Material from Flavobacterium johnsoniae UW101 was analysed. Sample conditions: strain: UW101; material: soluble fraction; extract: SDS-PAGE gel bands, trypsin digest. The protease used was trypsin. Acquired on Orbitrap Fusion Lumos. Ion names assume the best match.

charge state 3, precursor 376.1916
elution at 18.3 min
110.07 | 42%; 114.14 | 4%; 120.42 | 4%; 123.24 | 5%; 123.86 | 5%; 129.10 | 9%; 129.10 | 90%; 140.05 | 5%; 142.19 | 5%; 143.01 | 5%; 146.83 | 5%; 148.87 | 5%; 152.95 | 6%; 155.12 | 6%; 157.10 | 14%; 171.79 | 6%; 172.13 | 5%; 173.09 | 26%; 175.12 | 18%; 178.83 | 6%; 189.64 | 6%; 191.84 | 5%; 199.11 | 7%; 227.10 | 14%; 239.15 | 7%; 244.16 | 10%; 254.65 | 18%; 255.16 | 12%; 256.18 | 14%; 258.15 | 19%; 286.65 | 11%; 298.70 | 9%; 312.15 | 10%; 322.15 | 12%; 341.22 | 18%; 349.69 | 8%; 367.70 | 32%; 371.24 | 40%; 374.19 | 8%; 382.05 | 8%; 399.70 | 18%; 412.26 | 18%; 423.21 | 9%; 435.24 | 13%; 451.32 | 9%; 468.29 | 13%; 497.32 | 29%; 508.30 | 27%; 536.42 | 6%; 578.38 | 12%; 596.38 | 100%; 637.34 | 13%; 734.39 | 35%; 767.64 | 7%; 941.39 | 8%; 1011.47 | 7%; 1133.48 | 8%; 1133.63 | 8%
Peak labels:
- 175.12: y1 +R
- 322.15: y2 +M(+15.99)
- 435.24: y3 +I
- 286.65: y4^2+ +H
- 399.70: y6^2+ +PE
- 258.15: y2-CH4SO
- 371.24: y3-CH4SO
- 508.30: y4-CH4SO
- 254.65: y4-CH4SO^2+
- 637.34: y5-CH4SO
- 734.39: y6-CH4SO
- 367.70: y6-CH4SO^2+
- 312.15: b3-NH3
- 110.07: immonium H
Peptide call: KAEPEHIM(+15.99)R - fairly confident
PTMs: oxidation on M8; Molecular formula: C47H79N15O15S; Calculated monoisotopic mass: 1125.5601 Da; Mass error: -6.3 ppm; Matched intensity: 35%; Bond coverage: 5 of 8; From protein: Cysteine--tRNA ligase (cysS, A5FHM5); Neutral mass: 1125.553 Da
Likely co-fragmented peptide: GVVRPPK (2+, m/z 376.74): b2 157.10, y2 244.16, y3 341.22, b4 412.26, y4 497.32, y5 596.38